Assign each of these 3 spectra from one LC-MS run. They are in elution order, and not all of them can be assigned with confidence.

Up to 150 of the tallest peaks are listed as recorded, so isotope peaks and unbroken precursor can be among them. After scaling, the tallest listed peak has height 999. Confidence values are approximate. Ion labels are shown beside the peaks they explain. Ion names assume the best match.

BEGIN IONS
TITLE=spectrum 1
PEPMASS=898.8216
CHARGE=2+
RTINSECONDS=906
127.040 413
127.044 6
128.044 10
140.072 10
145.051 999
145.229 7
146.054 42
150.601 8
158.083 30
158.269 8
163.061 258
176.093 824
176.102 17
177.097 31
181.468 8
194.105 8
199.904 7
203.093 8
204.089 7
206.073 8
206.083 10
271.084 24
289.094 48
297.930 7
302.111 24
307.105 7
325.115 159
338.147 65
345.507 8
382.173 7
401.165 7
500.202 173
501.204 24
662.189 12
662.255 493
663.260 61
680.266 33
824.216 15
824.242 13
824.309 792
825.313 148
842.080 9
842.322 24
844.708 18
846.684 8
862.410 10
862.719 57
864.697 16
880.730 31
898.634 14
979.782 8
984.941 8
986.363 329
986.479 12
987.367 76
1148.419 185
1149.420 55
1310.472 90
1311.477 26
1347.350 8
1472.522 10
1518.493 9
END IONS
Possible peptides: no confident match
Observed mass: 1795.629 Da

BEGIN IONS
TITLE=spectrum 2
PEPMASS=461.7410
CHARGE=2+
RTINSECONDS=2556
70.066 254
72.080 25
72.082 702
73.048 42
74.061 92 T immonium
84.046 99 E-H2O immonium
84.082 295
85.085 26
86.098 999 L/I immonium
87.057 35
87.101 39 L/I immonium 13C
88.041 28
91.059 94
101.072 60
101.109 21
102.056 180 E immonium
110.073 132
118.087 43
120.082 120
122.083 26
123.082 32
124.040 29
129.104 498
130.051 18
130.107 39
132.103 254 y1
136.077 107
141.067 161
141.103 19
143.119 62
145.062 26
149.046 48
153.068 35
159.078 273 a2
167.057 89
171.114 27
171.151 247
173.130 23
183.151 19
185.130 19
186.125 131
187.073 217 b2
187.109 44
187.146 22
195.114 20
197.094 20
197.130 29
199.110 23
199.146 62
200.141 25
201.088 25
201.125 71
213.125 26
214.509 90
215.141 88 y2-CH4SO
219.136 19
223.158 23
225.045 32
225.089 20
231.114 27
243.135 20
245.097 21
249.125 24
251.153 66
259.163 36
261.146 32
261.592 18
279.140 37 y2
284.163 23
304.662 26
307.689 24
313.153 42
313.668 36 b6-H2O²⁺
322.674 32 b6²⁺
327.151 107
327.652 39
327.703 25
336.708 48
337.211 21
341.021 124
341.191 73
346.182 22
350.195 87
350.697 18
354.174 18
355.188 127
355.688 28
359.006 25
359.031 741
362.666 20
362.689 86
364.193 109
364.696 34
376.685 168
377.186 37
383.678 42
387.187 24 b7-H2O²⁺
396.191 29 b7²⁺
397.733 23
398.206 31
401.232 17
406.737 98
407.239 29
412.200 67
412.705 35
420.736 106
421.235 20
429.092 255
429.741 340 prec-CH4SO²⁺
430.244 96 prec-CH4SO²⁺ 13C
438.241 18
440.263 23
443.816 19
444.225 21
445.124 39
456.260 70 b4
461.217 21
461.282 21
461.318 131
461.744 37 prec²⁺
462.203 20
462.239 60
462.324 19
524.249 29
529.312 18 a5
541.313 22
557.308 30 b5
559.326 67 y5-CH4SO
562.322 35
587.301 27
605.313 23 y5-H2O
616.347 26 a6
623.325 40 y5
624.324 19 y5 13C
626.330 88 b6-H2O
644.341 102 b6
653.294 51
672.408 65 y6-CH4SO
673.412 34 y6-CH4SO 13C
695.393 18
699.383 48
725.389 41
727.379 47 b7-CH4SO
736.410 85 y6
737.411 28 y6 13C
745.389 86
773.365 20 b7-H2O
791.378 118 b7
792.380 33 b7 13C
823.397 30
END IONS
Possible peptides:
1. GELRTSM(+15.99)L	90%
Matched intensity: 32%
Protein's organism: Homo sapiens
Observed mass: 921.467 Da

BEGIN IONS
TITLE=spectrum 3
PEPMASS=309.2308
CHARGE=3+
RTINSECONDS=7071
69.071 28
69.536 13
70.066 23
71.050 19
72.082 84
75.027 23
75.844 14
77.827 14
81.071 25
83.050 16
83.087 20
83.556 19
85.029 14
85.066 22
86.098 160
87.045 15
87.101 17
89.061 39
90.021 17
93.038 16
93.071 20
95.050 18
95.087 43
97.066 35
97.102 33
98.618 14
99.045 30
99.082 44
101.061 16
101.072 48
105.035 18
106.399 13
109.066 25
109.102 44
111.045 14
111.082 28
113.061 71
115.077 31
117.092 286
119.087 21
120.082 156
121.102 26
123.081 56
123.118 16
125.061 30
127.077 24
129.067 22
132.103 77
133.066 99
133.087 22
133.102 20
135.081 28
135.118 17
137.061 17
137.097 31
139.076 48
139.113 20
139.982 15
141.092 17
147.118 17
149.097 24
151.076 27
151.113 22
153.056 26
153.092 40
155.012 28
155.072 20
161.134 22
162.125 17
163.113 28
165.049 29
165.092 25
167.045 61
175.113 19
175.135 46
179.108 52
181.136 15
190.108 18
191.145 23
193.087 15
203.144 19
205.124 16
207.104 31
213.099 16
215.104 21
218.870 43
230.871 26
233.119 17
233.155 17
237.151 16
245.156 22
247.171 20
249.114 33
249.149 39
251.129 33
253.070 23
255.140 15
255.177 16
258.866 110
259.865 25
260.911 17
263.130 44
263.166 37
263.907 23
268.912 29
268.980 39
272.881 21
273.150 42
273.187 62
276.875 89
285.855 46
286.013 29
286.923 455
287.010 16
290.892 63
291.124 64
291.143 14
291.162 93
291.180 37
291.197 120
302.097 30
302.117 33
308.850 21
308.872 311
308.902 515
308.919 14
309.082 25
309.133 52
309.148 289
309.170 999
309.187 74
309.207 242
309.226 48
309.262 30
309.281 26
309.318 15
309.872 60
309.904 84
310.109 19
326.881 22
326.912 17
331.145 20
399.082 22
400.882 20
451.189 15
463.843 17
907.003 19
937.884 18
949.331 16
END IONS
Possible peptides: no confident match
Observed mass: 924.671 Da

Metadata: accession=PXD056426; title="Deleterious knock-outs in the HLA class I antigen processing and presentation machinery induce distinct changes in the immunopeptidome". Sample origin: Homo sapiens. HLA-I complexes immunoprecipitated with cross-linked W6/32 antibody from 10^8 cells, C18 desalting, iRT spike-in; Easy-nLC 1200 with 450 mm C18 column, 120 min gradient, Q Exactive HF-X, DDA Top20 and DIA. Sample conditions: strain: HAP1; material: cultured cells; extract: HLA class I immunopeptides (W6/32 immunoprecipitation). Take into account that no protease digestion was applied to these peptides. Fragmentation technique: HCD.